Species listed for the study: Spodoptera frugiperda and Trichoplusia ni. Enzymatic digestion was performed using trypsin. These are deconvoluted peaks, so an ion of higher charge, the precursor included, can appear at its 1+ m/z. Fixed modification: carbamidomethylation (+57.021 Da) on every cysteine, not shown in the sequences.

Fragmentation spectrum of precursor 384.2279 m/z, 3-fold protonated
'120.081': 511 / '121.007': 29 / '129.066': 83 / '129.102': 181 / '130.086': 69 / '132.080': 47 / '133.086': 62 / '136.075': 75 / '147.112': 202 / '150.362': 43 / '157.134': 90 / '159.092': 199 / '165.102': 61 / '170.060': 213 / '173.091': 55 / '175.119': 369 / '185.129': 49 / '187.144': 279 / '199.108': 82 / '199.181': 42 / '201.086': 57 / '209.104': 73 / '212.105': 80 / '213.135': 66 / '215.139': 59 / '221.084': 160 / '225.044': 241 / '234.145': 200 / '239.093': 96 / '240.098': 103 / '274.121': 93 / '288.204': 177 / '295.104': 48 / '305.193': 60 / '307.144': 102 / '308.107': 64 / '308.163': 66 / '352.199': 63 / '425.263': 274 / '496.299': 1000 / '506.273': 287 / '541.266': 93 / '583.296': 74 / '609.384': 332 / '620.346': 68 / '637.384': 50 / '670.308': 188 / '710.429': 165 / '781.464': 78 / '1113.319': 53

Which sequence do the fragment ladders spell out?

Taking the precursor at m/z 384.2279 with its charge of 3+, we get a neutral mass of 1149.662 Da.

y series from the C-terminal end, starting value H2O + H+ (19.018):
y1 175.119: +156.101 = R
y2 288.204: +113.085 = L/I
y3 425.263: +137.059 = H
y4 496.299: +71.036 = A
y5 609.384: +113.085 = L/I
y6 710.429: +101.045 = T
y7 781.464: +71.035 = A
The gap from the last y ion to the whole peptide (MH+) is 369.21, which corresponds to an unread stretch

These steps get as far as [gap 369.21]ATLAHLR, leaving the gaps open. L = Leu or Ile.

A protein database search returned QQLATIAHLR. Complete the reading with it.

The gap of 369.21 is QQL, calculated 369.201.
The peptide's calculated mass is 1149.662 Da.

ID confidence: 99%
Interpreted peaks:
y1: 175.12
y3 2+: 213.14
b2-NH3: 240.10
y2: 288.20
y5 2+: 305.19
b3-H2O: 352.20
y3: 425.26
y4: 496.30
y5: 609.38
y6: 710.43
y7: 781.46